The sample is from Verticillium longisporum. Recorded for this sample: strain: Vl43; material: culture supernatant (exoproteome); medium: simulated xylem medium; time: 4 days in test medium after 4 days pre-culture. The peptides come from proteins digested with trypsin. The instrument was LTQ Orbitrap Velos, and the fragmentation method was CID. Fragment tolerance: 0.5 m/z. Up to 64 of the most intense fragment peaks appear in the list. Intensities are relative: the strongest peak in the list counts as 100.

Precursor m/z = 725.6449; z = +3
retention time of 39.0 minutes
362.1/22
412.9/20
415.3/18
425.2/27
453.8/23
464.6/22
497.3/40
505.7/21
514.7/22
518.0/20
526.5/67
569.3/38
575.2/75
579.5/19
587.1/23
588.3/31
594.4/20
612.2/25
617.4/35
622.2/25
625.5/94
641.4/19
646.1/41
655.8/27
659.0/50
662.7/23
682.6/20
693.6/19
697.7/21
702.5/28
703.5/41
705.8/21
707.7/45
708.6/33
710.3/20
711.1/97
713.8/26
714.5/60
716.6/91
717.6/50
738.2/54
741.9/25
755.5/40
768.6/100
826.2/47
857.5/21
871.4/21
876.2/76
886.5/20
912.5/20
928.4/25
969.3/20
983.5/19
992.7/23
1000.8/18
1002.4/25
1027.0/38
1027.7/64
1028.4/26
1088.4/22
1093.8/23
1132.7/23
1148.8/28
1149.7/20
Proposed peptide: AN(deam)AHQGNYAVFDMDNTSYR
Estimated probability: 0.30
Other candidates: ANAHQ(deam)GNYAVFDMDNTSYR (0.25); ANAHQGN(deam)YAVFDMDNTSYR (0.25)
Positional isomers that this scan does not fully resolve.
Neutral mass: 2173.913 Da
Peak assignments (best match):
m/z 526.5: y4
m/z 755.5: y6
m/z 886.5: y7
m/z 575.2: y9++
m/z 857.5: b8
m/z 928.4: b9
m/z 1027.7: b10
m/z 514.7: b10++
m/z 711.1: b13++
m/z 768.6: b14++
m/z 876.2: b16++
m/z 983.5: y8-H2O